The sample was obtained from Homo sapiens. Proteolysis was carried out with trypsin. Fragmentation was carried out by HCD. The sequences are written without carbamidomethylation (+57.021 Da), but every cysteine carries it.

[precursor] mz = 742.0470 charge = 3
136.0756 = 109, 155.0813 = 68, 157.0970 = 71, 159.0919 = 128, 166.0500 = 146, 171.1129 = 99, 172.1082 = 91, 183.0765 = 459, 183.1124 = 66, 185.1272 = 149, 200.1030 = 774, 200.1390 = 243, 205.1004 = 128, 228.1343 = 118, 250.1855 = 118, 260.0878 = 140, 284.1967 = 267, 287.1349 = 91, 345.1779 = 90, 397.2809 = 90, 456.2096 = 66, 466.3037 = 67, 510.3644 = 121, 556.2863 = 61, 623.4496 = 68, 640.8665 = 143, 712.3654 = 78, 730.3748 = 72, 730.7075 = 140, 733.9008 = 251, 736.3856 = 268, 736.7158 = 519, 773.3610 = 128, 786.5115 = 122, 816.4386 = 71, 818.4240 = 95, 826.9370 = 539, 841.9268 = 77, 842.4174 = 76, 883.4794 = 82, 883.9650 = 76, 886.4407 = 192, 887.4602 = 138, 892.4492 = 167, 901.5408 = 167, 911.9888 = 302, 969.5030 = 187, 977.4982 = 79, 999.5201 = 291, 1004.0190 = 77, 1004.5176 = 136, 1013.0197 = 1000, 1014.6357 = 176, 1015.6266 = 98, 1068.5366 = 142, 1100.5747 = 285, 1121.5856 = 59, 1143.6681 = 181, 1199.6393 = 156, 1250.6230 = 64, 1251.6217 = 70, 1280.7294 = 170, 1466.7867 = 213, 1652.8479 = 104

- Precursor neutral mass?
  Using (m/z − 1.00728) × 3, the mass is 2223.119 Da.

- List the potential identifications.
  - AQSDGIWGEHEIDYILLVR[+10.0083] [secure]

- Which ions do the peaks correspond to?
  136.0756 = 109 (Imm-Y), 155.0813 = 68 (?), 157.0970 = 71 (?), 159.0919 = 128 (Imm-W), 166.0500 = 146 (?), 171.1129 = 99 (internal GI), 172.1082 = 91 (a2), 183.0765 = 459 (b2-NH3), 183.1124 = 66 (?), 185.1272 = 149 (y1), 200.1030 = 774 (b2), 200.1390 = 243 (?), 205.1004 = 128 (?), 228.1343 = 118 (?), 250.1855 = 118 (?), 260.0878 = 140 (internal SDG), 284.1967 = 267 (y2), 287.1349 = 91 (b3), 345.1779 = 90 (?), 397.2809 = 90 (y3), 456.2096 = 66 (?), 466.3037 = 67 (?), 510.3644 = 121 (y4), 556.2863 = 61 (?), 623.4496 = 68 (y5), 640.8665 = 143 (y10^2), 712.3654 = 78 (?), 730.3748 = 72 (?), 730.7075 = 140 (?), 733.9008 = 251 (y12^2), 736.3856 = 268 (?), 736.7158 = 519 (?), 773.3610 = 128 (?), 786.5115 = 122 (y6), 816.4386 = 71 (?), 818.4240 = 95 (y13-NH3^2), 826.9370 = 539 (y13^2), 841.9268 = 77 (?), 842.4174 = 76 (?), 883.4794 = 82 (y14^2), 883.9650 = 76 (?), 886.4407 = 192 (?), 887.4602 = 138 (?), 892.4492 = 167 (?), 901.5408 = 167 (y7), 911.9888 = 302 (y15^2), 969.5030 = 187 (y16^2), 977.4982 = 79 (?), 999.5201 = 291 (?), 1004.0190 = 77 (y17-H2O^2), 1004.5176 = 136 (y17-H2O^2+i), 1013.0197 = 1000 (y17^2), 1014.6357 = 176 (?), 1015.6266 = 98 (?), 1068.5366 = 142 (y18-NH3^2), 1100.5747 = 285 (?), 1121.5856 = 59 (?), 1143.6681 = 181 (y9), 1199.6393 = 156 (?), 1250.6230 = 64 (?), 1251.6217 = 70 (?), 1280.7294 = 170 (y10), 1466.7867 = 213 (y12), 1652.8479 = 104 (?)

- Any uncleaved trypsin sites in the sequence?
  The peptide contains none.

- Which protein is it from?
  Isopentenyl-diphosphate Delta-isomerase 1 (IDI1, Q13907), residues 138 to 156.